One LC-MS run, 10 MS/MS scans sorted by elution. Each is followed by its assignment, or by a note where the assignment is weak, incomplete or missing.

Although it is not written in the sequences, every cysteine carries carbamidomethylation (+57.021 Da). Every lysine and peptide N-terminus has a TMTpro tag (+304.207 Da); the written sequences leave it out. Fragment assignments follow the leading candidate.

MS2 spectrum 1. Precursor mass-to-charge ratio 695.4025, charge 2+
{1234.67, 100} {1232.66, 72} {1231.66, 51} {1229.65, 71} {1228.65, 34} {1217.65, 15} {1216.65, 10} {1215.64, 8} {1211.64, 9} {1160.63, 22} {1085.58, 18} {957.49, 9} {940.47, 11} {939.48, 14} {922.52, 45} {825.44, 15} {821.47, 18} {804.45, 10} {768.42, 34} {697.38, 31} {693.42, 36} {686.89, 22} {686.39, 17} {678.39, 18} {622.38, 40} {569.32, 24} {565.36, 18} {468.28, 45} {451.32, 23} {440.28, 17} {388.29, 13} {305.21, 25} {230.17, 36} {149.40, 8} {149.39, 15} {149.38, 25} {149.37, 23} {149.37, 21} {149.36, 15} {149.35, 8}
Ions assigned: 451.32: y1 +K | 565.36: y2 +N | 622.38: y3 +G | 693.42: y4 +A | 821.47: y5 +Q | 922.52: y6 +T | 468.28: b1 +Y | 569.32: b2 +T | 697.38: b3 +Q | 768.42: b4 +A | 825.44: b5 +G | 939.48: b6 +N | 804.45: y5-17 | 440.28: a1 | 686.39: prec-18^2 | 686.89: prec-17^2 | 305.21: intact tag
Interpretation: YTQAGNK
Estimated probability: 0.99
Modifications: only the fixed ones | Calculated monoisotopic mass: 1388.7909 Da | Cleavages seen: 6 of 6 | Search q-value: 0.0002

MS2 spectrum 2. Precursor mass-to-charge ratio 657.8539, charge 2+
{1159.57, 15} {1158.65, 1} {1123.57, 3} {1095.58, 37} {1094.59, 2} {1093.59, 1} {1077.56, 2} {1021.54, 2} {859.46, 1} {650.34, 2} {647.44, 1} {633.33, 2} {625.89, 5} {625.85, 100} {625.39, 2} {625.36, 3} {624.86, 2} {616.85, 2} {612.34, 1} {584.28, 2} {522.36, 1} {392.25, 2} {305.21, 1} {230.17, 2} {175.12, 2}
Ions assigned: 175.12: y1 +R | 392.25: b1 +S | 859.46: y9-64 | 625.85: prec-64^2 | 305.21: intact tag
Interpretation: SISM(ox)SVAGSR
Estimated probability: 0.60
Not ruled out: other - 0.40

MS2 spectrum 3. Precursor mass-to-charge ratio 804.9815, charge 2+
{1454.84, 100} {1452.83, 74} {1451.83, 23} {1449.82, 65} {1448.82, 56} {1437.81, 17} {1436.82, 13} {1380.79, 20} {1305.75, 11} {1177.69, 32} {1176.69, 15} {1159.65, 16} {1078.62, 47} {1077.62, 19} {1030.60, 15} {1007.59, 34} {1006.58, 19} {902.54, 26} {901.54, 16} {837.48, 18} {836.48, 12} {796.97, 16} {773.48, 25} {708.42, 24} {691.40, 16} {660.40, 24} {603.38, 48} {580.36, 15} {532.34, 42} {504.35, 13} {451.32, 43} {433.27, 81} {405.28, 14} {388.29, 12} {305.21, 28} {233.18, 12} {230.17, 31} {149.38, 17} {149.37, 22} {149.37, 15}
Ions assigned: 451.32: y1 +K | 580.36: y2 +E | 708.42: y3 +Q | 836.48: y4 +Q | 1006.58: y6 +GL | 1077.62: y7 +A | 1176.69: y8 +V | 433.27: b1 +Q | 532.34: b2 +V | 603.38: b3 +A | 660.40: b4 +G | 773.48: b5 +L | 901.54: b6 +Q | 691.40: y3-17 | 405.28: a1 | 504.35: a2 | 305.21: intact tag
Interpretation: QVAGLQQEK
Estimated probability: 0.99
Modifications: only the fixed ones | Calculated monoisotopic mass: 1607.9492 Da | Cleavages seen: 8 of 8 | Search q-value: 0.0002

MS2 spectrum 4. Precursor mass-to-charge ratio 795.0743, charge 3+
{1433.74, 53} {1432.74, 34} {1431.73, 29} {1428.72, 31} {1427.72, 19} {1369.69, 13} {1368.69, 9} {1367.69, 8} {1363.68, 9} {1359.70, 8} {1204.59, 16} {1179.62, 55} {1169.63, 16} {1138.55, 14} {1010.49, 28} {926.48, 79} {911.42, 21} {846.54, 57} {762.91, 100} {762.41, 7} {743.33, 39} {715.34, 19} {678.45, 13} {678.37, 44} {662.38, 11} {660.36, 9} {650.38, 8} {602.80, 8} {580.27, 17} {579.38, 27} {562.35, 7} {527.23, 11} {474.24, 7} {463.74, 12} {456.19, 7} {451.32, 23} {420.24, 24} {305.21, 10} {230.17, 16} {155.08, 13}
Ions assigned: 474.24: y6 | 926.48: y12 | 463.74: y12^2 | 1179.62: y15 +PGV | 678.37: b4 | 1204.59: b10 | 660.36: b4-18 | 650.38: a4 | 456.19: int. PPGM(ox)G | 527.23: int. PPGM(ox)GA | 305.21: intact tag
Interpretation: QSGTPPGM(ox)GAPGVPGAAGVGGAGGR
Estimated probability: 0.60
Not ruled out: other - 0.40

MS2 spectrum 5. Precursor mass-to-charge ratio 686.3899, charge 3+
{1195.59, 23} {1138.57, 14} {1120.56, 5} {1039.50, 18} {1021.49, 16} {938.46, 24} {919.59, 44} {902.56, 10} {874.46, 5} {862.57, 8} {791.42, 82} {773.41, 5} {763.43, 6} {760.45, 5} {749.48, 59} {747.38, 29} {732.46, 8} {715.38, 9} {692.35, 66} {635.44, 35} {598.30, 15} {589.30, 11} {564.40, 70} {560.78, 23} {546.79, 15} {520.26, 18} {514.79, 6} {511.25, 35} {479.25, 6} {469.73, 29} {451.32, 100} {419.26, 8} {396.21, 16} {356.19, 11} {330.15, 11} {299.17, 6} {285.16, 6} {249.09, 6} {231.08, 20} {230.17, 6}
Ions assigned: 451.32: y1 +K | 564.40: y2 +I | 635.44: y3 +A | 749.48: y4 +N | 862.57: y5 +I | 919.59: y6 +G | 419.26: b1 +N | 692.35: b4 +SGE | 791.42: b5 +V | 938.46: b6 +M(ox) | 1039.50: b7 +T | 1138.57: b8 +V | 1195.59: b9 +G | 732.46: y4-17 | 902.56: y6-17 | 773.41: b5-18 | 874.46: b6-64 | 1021.49: b7-18 | 1120.56: b8-18 | 763.43: a5 | 231.08: int. M(ox)T-18 | 249.09: int. M(ox)T | 285.16: int. GIN | 299.17: int. INA | 356.19: int. GINA
Interpretation: NSGEVM(ox)TVGINAIK
Estimated probability: 0.99
Modifications: oxidation on M6 | Calculated monoisotopic mass: 2056.1484 Da | Cleavages seen: 11 of 13 | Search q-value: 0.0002

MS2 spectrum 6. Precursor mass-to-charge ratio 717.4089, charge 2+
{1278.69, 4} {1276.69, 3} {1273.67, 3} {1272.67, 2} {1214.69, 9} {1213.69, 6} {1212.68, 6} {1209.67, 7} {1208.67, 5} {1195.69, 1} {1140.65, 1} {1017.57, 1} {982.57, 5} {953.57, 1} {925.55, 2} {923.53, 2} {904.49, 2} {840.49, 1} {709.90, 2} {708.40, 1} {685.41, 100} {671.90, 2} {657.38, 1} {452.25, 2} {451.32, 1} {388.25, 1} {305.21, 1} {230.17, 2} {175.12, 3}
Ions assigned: 175.12: y1 +R | 925.55: y9 | 982.57: y10 +G | 452.25: b1 +M(ox) | 904.49: b7 | 1017.57: b8 +I | 840.49: b7-64 | 953.57: b8-64 | 1195.69: b10-64 | 685.41: prec-64^2 | 708.40: prec-18^2 | 305.21: intact tag
Interpretation: M(ox)GPGIGAILER
Estimated probability: 0.90
Modifications: oxidation on M1 | Calculated monoisotopic mass: 1432.8033 Da | Cleavages seen: 5 of 10 | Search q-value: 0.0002

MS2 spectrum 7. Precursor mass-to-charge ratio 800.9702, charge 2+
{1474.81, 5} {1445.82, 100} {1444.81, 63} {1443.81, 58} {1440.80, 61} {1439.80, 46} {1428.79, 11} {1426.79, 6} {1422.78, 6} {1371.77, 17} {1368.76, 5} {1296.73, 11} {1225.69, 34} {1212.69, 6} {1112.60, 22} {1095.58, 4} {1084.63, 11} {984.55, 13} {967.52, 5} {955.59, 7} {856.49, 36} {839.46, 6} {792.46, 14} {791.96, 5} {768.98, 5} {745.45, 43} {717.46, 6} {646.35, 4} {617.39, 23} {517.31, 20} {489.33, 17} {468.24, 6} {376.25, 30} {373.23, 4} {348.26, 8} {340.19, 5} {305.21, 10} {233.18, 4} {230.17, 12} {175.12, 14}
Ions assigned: 175.12: y1 +R | 517.31: y4 +QLT | 646.35: y5 +E | 856.49: y7 +PL | 984.55: y8 +Q | 1112.60: y9 +Q | 1225.69: y10 +L | 376.25: b1 +A | 489.33: b2 +L | 617.39: b3 +Q | 745.45: b4 +Q | 955.59: b6 +PL | 1084.63: b7 +E | 1212.69: b8 +Q | 839.46: y7-17 | 967.52: y8-17 | 1095.58: y9-17 | 348.26: a1 | 717.46: a4 | 791.96: prec-18^2 | 792.46: prec-17^2 | 340.19: int. PLE | 468.24: int. QPLE | 305.21: intact tag
Interpretation: ALQQPLEQLTR
Estimated probability: 0.99
Modifications: only the fixed ones | Calculated monoisotopic mass: 1599.9269 Da | Cleavages seen: 8 of 10 | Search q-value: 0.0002

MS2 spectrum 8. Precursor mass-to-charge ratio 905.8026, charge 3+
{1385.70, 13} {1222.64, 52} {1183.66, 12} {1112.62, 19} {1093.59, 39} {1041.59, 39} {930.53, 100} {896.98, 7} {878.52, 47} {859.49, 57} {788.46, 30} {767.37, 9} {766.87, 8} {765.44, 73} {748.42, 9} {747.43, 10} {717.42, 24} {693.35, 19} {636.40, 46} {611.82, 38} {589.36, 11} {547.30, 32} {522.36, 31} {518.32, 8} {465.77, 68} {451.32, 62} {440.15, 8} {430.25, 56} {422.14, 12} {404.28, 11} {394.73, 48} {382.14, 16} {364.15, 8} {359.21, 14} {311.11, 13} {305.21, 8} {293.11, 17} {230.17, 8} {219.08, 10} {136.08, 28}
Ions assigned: 451.32: y1 +K | 522.36: y2 +A | 636.40: y3 +N | 765.44: y4 +E | 878.52: y5 +I | 1041.59: y6 +Y | 1112.62: y7 +A | 1183.66: y8 +A | 404.28: b1 +V | 518.32: b2 +N | 589.36: b3 +A | 717.42: b4 +Q | 788.46: b5 +A | 859.49: b6 +A | 930.53: b7 +A | 1093.59: b8 +Y | 1222.64: b9 +E | 1385.70: b10 +Y | 747.43: y4-18 | 748.42: y4-17 | 219.08: int. M(ox)A | 293.11: int. YE | 311.11: int. YM(ox) | 364.15: int. AYE | 382.14: int. YM(ox)A | 422.14: int. EYM(ox)-18 | 440.15: int. EYM(ox) | 136.08: immonium Y | 305.21: intact tag
Interpretation: VNAQAAAYEYM(ox)AAYIENAK
Estimated probability: 0.99
Modifications: oxidation on M11 | Calculated monoisotopic mass: 2714.3871 Da | Cleavages seen: 18 of 18 | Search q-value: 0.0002

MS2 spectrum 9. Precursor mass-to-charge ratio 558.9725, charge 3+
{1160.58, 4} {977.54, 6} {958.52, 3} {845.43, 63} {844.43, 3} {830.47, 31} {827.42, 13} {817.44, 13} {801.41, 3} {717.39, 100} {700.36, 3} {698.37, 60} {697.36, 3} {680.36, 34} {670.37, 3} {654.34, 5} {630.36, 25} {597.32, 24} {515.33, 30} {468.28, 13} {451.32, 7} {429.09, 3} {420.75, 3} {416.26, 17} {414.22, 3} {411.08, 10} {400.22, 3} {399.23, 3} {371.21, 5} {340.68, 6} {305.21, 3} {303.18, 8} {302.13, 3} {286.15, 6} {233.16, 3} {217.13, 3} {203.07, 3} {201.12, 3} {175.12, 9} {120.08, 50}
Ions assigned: 175.12: y1 +R | 303.18: y2 +Q | 416.26: y3 +L | 515.33: y4 +V | 630.36: y5 +D | 717.39: y6 +S | 830.47: y7 +I | 977.54: y8 +F | 468.28: b1 +Y | 597.32: b2 +E | 698.37: b3 +T | 845.43: b4 +F | 958.52: b5 +I | 1160.58: b7 +SD | 286.15: y2-17 | 399.23: y3-17 | 700.36: y6-17 | 680.36: b3-18 | 827.42: b4-18 | 670.37: a3 | 817.44: a4 | 201.12: int. IS | 203.07: int. SD | 302.13: int. SDV | 120.08: immonium F | 305.21: intact tag
Interpretation: YETFISDVLQR
Estimated probability: 0.99
Modifications: only the fixed ones | Calculated monoisotopic mass: 1673.8949 Da | Cleavages seen: 10 of 10 | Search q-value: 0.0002

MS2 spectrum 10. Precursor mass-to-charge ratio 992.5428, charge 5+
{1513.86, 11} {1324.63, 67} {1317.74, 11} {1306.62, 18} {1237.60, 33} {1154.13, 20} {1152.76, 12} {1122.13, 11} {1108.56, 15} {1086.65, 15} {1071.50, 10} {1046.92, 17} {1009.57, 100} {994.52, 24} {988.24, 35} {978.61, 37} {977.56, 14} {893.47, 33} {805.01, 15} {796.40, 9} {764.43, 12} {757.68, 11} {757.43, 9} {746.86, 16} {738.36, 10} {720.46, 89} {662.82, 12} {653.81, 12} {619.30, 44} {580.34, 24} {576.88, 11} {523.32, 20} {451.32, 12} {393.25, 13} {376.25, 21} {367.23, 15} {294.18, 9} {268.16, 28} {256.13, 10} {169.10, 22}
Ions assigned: 451.32: y1 +K | 720.46: y4 +PAT | 1152.76: y5 +K | 576.88: y5^2 | 805.01: y9^2 | 978.61: y12^2 +PHI | 1086.65: y14^2 +SE | 1317.74: y18^2 | 1513.86: y22^2 | 1009.57: y22^3 | 376.25: b1 +A | 523.32: b2 +F | 580.34: b3 +G | 764.43: b5 +PS | 893.47: b6 +E | 994.52: b7 +T | 1108.56: b8 +N | 1237.60: b9 +E | 1324.63: b10 +S | 1306.62: b10-18 | 169.10: int. PA | 256.13: int. SPA | 268.16: int. PAV | 294.18: int. PPV | 367.23: int. PAVV | 393.25: int. PPVV
Interpretation: AFGPSETNESPAVVLEPPVVSM(ox)EVSEPHILETLKPATK
Estimated probability: 0.90
Modifications: oxidation on M22 | Calculated monoisotopic mass: 4957.6820 Da | Cleavages seen: 17 of 37 | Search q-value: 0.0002

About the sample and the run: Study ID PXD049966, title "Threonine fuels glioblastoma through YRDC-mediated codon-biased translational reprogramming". Taxon: Homo sapiens. Conditions of this sample: strain: GSC456; material: glioblastoma stem cells; health: glioblastoma; fraction: 04. Proteolysis was carried out with trypsin. Instrument used: Orbitrap Fusion Lumos. Fragmentation used: HCD.